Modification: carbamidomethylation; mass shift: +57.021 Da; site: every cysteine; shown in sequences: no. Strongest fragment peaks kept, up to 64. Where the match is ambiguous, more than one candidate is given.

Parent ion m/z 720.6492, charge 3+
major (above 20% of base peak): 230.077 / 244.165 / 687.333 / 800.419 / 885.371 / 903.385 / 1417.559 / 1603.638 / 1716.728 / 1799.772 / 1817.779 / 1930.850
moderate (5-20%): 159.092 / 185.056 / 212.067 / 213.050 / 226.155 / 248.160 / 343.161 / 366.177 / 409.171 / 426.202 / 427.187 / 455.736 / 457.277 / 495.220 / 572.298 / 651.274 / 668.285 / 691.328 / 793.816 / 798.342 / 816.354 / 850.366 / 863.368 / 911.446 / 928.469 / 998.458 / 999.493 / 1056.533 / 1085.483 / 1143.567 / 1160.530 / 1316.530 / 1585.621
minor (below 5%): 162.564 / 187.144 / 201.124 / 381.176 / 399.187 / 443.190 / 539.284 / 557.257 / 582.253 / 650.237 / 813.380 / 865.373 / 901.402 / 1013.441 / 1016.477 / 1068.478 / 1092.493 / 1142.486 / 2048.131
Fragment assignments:
y16 1817.78
y14 1603.64
y15 1716.73
b2 230.08
y13 1417.56
y17 1930.85
y16-H2O 1799.77
y8 863.37
y14-H2O 1585.62
y6 691.33
y12 1316.53
b3 343.16
b4-H2O 426.20
Imm-W 159.09
b4-NH3 427.19
b2-H2O 212.07
y14-NH3++ 793.82
b2-NH3 213.05
y15-NH3++ 850.37
y2 248.16
b9 1068.48
y10 1092.49
b5-H2O 539.28
Peptide call: DNLTLWTSDTQGDGEEQTK + a sodium ion in place of a proton (+21.982 Da) (site open)
Reliability: 90%
Protein match: 14-3-3 protein epsilon (LOC113051723, A0A6P6KGR2)
Position in protein: 226-244

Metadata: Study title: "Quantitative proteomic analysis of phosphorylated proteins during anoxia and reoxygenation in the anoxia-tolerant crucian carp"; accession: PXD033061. The sample comes from Carassius carassius. Peptides were generated by digestion with trypsin. Spectra from Q Exactive.